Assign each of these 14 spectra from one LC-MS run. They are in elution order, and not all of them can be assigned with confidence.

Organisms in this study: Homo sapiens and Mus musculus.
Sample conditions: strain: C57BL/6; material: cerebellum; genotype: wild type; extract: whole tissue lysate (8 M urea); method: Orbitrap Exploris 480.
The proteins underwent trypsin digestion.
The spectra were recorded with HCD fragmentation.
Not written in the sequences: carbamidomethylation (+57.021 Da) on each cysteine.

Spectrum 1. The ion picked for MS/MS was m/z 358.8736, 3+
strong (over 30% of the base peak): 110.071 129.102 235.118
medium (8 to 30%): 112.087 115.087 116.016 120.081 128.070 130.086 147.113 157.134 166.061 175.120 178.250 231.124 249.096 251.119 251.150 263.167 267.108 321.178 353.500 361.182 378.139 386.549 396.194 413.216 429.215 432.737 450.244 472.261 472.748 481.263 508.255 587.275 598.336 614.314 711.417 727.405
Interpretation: unassigned
Neutral mass: 1073.599 Da

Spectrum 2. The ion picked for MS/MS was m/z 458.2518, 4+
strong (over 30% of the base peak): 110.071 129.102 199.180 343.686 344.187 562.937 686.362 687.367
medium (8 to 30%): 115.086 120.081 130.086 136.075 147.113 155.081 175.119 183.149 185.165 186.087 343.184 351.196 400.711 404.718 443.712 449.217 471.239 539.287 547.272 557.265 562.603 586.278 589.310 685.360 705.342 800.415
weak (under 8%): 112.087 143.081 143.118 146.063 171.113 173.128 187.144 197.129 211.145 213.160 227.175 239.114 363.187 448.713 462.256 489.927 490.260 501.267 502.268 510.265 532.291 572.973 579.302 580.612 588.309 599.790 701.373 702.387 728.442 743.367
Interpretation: LTHEVRGPELVHVSEK (80%)
Neutral mass: 1828.978 Da
Matched peaks:
m/z 110.07: Imm-H
m/z 112.09: Imm-R-17
m/z 129.10: y1-18
m/z 130.09: y1-17
m/z 147.11: y1
m/z 187.14: a2
m/z 197.13: b2-18
m/z 363.19: y3
m/z 404.72: y14^4
m/z 462.26: y4
m/z 501.27: b9-18^2
m/z 510.27: b9^2
m/z 539.29: y14^3
m/z 572.97: y15^3

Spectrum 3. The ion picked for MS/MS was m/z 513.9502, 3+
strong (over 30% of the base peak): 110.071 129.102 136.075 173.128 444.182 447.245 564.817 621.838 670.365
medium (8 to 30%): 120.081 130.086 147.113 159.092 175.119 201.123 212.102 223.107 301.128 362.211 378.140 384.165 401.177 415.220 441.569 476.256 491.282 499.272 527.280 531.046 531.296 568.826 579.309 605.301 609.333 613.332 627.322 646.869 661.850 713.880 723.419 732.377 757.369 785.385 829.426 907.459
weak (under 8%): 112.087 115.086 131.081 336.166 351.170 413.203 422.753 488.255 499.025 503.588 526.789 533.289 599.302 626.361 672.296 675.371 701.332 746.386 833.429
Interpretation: LSPNFHEAVTLRR (99%)
Calculated mass: 1538.8318 Da
Intensity explained: 43%
Bonds covered: 7 of 12
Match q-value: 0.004
Species: Mus musculus
Neutral mass: 1538.829 Da
Matched peaks:
m/z 110.07: Imm-H
m/z 112.09: Imm-R-17
m/z 120.08: Imm-F
m/z 173.13: a2
m/z 175.12: y1
m/z 201.12: b2
m/z 422.75: y7^2
m/z 447.25: y11^3
m/z 476.26: y12^3
m/z 491.28: y8^2
m/z 564.82: y9^2
m/z 621.84: y10^2
m/z 661.85: y11-17^2
m/z 670.37: y11^2
m/z 713.88: y12^2

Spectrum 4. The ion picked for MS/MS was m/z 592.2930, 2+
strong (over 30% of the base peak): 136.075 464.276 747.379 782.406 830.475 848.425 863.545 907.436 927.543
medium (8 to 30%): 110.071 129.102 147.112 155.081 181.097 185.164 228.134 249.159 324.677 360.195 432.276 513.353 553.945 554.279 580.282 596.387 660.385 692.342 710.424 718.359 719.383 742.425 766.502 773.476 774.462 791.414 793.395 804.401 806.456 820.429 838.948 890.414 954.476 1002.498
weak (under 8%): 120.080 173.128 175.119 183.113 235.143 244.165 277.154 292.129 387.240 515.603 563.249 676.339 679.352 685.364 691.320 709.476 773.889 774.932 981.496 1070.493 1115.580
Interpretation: unknown
Neutral mass: 1182.571 Da
Part of the spectrum fits: YQDRLATPGLM[Oxidation]IRPK (3+, m/z 592.33): y1 147.11, y2 244.17, b2 292.13, y4 513.35, y5 660.39, b5 676.34, b6 747.38, b7 848.43, y8 927.54, b9 1002.50, b10 1115.58

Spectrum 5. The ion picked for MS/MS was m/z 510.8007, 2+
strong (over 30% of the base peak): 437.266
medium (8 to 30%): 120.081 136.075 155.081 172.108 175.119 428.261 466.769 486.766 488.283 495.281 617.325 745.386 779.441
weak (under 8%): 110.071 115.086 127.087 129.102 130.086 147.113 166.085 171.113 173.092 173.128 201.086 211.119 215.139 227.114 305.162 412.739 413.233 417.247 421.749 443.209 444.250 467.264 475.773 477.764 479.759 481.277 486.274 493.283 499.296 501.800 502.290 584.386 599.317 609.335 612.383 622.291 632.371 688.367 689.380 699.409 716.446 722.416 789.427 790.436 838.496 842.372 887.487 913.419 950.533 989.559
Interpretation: QLRTVTFR (50%)
Neutral mass: 1019.587 Da
Matched peaks:
m/z 120.08: Imm-F
m/z 175.12: y1
m/z 305.16: y2-17
m/z 499.30: b4
m/z 501.80: p-18^2
m/z 502.29: p-17^2
m/z 699.41: b6
m/z 779.44: y6

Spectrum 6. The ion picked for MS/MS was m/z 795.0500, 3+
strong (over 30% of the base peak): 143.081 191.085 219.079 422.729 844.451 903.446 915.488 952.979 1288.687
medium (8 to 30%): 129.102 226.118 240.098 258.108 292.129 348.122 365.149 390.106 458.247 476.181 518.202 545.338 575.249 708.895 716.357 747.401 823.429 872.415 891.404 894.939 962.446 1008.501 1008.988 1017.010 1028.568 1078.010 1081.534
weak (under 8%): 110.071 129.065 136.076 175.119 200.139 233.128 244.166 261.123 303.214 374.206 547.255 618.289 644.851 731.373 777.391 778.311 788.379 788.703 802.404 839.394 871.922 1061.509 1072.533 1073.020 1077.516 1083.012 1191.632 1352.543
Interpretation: no reliable match
Neutral mass: 2382.128 Da
Part of the spectrum fits: SMEQVCGGDKPYIAPSDLERK (3+, m/z 794.04): b2 219.08, y2 303.21, b3 348.12, b4 476.18, y4 545.34, b5 575.25, y6 747.40, y7 844.45, y8 915.49, y9 1028.57, y10 1191.63, y11 1288.69

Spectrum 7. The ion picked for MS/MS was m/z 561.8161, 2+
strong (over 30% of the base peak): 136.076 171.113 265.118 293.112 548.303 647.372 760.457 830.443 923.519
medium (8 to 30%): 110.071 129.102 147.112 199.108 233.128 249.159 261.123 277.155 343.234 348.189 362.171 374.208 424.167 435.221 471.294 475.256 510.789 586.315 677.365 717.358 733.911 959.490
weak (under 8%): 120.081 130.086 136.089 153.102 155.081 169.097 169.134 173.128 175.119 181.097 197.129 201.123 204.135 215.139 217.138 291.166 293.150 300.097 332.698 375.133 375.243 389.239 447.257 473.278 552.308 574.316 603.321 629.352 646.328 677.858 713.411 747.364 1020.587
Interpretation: TPYIVLSGSGK at M+1 (90%)
Calculated mass: 1120.6128 Da
Intensity explained: 65%
Bonds covered: 10 of 10
Neutral mass: 1121.618 Da (M+1 peak)
Matched peaks:
m/z 129.10: y1-18
m/z 130.09: y1-17
m/z 136.08: Imm-Y
m/z 147.11: y1
m/z 171.11: a2
m/z 173.13: internal LS-28
m/z 181.10: b2-18
m/z 199.11: b2
m/z 201.12: internal LS
m/z 204.14: y2
m/z 233.13: internal PY-28
m/z 249.16: internal YI-28
m/z 261.12: internal PY
m/z 277.16: internal YI
m/z 291.17: y3
m/z 348.19: y4
m/z 362.17: b3
m/z 374.21: internal PYI
m/z 435.22: y5
m/z 447.26: a4
m/z 473.28: internal PYIV
m/z 475.26: b4
m/z 510.79: y10^2
m/z 548.30: y6
m/z 552.31: p-18^2
m/z 574.32: b5
m/z 647.37: y7
m/z 760.46: y8
m/z 923.52: y9
Probable second peptide in the scan: YEIMDGAPVK (2+, m/z 561.78): b2 293.11, y3 343.23, y5 471.29, y6 586.32, y7 717.36, y8 830.44, y9 959.49

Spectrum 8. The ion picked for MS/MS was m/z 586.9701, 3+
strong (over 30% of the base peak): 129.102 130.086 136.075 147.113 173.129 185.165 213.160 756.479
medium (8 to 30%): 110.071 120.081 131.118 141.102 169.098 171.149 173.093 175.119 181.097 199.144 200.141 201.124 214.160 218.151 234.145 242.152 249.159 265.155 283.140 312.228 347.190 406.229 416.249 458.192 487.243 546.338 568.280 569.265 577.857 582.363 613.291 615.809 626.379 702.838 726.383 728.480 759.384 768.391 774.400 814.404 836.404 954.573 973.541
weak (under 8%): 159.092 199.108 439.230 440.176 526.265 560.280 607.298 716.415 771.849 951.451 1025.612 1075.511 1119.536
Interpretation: LQISSPPFDQPMSRR (70%)
Neutral mass: 1757.888 Da
Matched peaks:
m/z 120.08: Imm-F
m/z 175.12: y1
m/z 242.15: b2
m/z 607.30: y10-17^2
m/z 615.81: y10^2
m/z 702.84: y12^2
m/z 759.38: y13^2
m/z 774.40: y6
m/z 814.40: y14-18^2

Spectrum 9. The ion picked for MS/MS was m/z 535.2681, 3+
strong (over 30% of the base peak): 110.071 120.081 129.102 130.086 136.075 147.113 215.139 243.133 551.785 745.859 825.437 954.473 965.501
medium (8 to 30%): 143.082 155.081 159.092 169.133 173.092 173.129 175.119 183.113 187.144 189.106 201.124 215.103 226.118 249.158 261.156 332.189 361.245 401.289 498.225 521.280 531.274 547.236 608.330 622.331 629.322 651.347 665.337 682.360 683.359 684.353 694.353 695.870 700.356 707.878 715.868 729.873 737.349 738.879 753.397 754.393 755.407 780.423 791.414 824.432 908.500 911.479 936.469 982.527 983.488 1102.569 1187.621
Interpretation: no peptide assigned
Neutral mass: 1602.782 Da

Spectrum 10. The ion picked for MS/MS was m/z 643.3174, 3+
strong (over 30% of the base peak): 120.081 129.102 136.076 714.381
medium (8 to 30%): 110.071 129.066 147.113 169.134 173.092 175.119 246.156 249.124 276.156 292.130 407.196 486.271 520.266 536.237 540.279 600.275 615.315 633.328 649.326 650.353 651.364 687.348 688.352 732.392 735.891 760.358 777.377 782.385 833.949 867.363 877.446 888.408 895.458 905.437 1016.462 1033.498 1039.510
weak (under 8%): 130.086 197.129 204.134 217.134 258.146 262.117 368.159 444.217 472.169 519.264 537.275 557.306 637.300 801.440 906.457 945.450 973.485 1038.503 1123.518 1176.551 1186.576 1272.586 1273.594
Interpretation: EFKVEVYQQQIEMEK (99%)
Calculated mass: 1926.9397 Da
Intensity explained: 59%
Bonds covered: 10 of 14
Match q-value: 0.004
Neutral mass: 1926.930 Da
Matched peaks:
m/z 120.08: Imm-F
m/z 129.10: y1-18
m/z 130.09: y1-17
m/z 136.08: Imm-Y
m/z 147.11: y1
m/z 249.12: a2
m/z 258.15: y2-18
m/z 276.16: y2
m/z 292.13: internal YQ
m/z 407.20: y3
m/z 444.22: y7-18^2
m/z 486.27: b4-18
m/z 536.24: y4
m/z 615.32: b5-18
m/z 633.33: b5
m/z 649.33: y5
m/z 688.35: b11-17^2
m/z 714.38: b6-18
m/z 732.39: b6
m/z 760.36: y6-17
m/z 777.38: y6
m/z 877.45: b7-18
m/z 888.41: y7-17
m/z 895.46: b7
m/z 905.44: y7
m/z 1016.46: y8-17
m/z 1033.50: y8

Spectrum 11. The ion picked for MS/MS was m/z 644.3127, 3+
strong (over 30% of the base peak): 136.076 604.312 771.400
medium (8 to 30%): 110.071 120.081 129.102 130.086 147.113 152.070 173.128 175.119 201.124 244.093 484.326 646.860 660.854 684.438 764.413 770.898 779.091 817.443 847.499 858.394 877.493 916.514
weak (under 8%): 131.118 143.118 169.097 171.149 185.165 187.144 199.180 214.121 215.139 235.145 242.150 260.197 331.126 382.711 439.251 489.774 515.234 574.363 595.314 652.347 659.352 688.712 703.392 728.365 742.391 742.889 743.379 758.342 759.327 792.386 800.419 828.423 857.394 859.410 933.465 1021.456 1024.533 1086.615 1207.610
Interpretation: not identified
Neutral mass: 1929.916 Da

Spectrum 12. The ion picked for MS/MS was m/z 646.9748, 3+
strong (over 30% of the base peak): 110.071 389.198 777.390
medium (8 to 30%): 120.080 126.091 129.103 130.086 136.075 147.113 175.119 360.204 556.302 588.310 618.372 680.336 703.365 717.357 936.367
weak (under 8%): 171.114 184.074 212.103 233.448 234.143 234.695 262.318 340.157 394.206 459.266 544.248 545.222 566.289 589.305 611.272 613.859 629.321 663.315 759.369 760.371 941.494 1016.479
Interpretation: VSENDFEDLLPNQGFSK (90%)
Calculated mass: 1937.9007 Da
Intensity explained: 55%
Bonds covered: 7 of 16
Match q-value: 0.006
Species: Mus musculus
Neutral mass: 1937.903 Da
Matched peaks:
m/z 120.08: Imm-F
m/z 129.10: y1-18
m/z 130.09: y1-17
m/z 147.11: y1
m/z 212.10: internal PN
m/z 234.14: y2
m/z 389.20: y7^2
m/z 544.25: internal PNQGF
m/z 545.22: b5
m/z 566.29: y5
m/z 663.32: y6-17
m/z 680.34: y6
m/z 759.37: y7-18
m/z 760.37: y7-17
m/z 777.39: y7
m/z 936.37: b8

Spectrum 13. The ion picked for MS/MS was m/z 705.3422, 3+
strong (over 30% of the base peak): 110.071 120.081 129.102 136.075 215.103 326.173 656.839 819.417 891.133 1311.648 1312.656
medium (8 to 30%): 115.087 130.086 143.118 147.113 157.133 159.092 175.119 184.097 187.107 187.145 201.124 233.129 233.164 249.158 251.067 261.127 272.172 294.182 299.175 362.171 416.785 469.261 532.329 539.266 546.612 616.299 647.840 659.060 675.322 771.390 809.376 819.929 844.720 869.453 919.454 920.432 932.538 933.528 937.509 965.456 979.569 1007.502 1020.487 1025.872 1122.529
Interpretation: unassigned
Neutral mass: 2113.005 Da

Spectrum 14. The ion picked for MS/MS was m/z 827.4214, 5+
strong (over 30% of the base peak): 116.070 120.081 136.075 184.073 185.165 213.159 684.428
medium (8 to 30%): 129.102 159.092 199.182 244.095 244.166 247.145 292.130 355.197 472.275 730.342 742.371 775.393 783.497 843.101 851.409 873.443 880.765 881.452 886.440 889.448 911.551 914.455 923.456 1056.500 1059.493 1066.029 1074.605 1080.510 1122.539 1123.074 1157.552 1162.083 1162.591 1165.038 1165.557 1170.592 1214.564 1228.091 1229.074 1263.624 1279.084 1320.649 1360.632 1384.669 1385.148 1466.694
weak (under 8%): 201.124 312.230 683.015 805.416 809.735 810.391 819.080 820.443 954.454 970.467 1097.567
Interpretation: VLVLDDTNHERERLDQLFEMADQYQYQVVLVEPK (90%)
Calculated mass: 4132.0575 Da
Intensity explained: 52%
Bonds covered: 13 of 33
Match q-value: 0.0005
Species: Mus musculus
Neutral mass: 4132.071 Da
Matched peaks:
m/z 120.08: Imm-F
m/z 129.10: y1-18
m/z 136.08: Imm-Y
m/z 185.17: a2
m/z 213.16: b2
m/z 244.17: y2
m/z 292.13: internal QY
m/z 312.23: b3
m/z 355.20: y3-18
m/z 472.28: y4
m/z 683.02: b17^3
m/z 684.43: y6
m/z 783.50: y7
m/z 880.77: b22^3
m/z 911.55: y8
m/z 923.46: b23^3
m/z 970.47: y16^2
m/z 1074.61: y9
m/z 1097.57: b18^2
m/z 1162.08: b19^2
m/z 1162.59: b19^2 13C
m/z 1320.65: b22^2
m/z 1384.67: b23^2